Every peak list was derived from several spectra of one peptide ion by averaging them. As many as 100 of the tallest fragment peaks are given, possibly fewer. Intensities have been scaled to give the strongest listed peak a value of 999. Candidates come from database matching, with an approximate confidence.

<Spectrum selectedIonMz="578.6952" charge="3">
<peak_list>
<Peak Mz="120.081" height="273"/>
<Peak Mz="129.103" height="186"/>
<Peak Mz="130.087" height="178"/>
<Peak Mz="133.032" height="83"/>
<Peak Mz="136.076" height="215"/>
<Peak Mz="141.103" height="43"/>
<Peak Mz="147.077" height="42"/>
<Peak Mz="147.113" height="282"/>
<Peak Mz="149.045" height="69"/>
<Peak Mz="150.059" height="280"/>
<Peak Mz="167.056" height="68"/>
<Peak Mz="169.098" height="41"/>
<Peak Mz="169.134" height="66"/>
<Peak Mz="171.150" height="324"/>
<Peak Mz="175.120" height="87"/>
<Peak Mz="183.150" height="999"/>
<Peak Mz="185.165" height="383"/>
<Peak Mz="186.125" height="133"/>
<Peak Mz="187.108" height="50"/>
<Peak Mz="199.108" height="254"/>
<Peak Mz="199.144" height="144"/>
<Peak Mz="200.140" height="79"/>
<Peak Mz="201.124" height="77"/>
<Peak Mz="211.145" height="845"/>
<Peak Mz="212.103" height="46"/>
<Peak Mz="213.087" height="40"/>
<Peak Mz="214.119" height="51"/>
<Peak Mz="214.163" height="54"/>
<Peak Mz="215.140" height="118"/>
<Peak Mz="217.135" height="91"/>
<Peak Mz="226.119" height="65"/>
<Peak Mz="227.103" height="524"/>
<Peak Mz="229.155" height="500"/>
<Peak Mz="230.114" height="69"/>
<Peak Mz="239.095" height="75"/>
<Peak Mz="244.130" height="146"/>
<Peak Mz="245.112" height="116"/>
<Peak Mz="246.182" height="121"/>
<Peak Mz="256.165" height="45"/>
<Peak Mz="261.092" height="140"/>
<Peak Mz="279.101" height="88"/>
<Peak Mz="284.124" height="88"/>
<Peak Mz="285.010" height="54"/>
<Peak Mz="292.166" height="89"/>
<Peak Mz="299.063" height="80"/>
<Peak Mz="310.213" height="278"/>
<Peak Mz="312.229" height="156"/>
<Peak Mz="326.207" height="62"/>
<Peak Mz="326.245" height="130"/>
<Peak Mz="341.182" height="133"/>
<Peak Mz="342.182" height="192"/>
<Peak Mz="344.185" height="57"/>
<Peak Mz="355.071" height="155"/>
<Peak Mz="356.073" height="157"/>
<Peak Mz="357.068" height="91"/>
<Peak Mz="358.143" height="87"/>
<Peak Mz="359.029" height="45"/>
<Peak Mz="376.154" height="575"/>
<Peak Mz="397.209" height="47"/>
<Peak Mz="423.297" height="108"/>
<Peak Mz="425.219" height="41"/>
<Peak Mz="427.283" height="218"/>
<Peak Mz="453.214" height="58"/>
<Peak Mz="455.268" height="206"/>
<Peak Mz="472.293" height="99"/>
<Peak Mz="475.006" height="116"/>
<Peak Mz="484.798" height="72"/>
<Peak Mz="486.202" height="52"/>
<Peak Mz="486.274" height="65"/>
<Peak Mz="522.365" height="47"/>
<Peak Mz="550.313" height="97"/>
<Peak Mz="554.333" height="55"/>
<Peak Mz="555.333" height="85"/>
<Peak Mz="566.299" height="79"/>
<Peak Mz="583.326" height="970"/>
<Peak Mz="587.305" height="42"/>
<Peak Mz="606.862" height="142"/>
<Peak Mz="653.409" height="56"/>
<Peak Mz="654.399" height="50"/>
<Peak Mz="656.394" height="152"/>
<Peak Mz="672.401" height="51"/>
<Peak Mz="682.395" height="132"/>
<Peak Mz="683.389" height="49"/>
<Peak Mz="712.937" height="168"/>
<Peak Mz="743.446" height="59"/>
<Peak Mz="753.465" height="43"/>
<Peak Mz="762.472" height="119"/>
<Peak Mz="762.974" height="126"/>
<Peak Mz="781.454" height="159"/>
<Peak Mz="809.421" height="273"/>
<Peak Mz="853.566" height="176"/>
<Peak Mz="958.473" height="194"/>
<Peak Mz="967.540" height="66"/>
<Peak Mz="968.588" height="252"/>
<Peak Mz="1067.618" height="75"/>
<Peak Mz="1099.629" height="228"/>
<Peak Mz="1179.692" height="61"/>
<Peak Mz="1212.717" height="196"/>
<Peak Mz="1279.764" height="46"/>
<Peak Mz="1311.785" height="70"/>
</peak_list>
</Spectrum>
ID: PLVLVLMN(deam)GRPLALVK (almost certain)
Molecular formula: C81H144N20O19S
Monoisotopic mass: 1733.0637 Da
Species: Escherichia coli
Order not shown by the fragments: P1-L2, G9-L14
Peak assignments: 129.103 y1-H2O; 130.087 y1-NH3; 147.113 y1; 183.150 a2; 211.145 b2; 229.155 y2-NH3; 246.182 y2; 310.213 b3; 312.229 VLV internal; 326.245 LVL internal; 423.297 b4; 427.283 y8(2+); 484.798 y9(2+); 522.365 b5; 550.313 y10(2+); 606.862 y11(2+); 656.394 y12(2+); 712.937 y13(2+); 762.472 y14(2+); 762.974 y14(2+)+i; 853.566 y8; 968.588 y9; 1099.629 y10; 1212.717 y11; 1311.785 y12

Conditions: Sample organism: Escherichia coli. Fragmentation used: HCD.